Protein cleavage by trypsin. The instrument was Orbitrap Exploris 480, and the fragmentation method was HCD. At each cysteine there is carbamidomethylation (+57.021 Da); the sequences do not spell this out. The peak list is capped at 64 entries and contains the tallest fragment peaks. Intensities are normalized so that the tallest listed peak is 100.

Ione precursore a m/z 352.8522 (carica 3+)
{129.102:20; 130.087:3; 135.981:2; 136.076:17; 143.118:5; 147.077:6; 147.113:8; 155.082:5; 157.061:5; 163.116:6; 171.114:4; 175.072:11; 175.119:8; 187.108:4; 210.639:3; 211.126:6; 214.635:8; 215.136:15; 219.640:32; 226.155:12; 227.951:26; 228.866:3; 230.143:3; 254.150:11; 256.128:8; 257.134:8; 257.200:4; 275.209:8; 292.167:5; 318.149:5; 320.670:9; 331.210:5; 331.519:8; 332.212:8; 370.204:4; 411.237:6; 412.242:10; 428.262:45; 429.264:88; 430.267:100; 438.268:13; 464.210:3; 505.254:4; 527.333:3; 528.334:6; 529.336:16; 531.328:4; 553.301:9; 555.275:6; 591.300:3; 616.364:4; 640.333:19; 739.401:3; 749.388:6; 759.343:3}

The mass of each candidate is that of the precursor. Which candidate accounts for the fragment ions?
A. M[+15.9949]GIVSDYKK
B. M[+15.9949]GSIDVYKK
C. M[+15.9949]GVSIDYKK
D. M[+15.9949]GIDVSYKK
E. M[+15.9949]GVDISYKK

Result: A, M[+15.9949]GIVSDYKK.

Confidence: confident
Ions assigned:
ion	m/z
y1	147.11
y2	275.21
y3	438.27
y3++	219.64
y4	553.30
y5	640.33
y5++	320.67
y6	739.40
y6++	370.20
b3	318.15
y1-H2O	129.10
y1-NH3	130.09
y2-H2O	257.20
y3-NH3++	211.13
b3-CH4SO	254.15
prec-CH4SO+++	331.52
imm. Y	136.08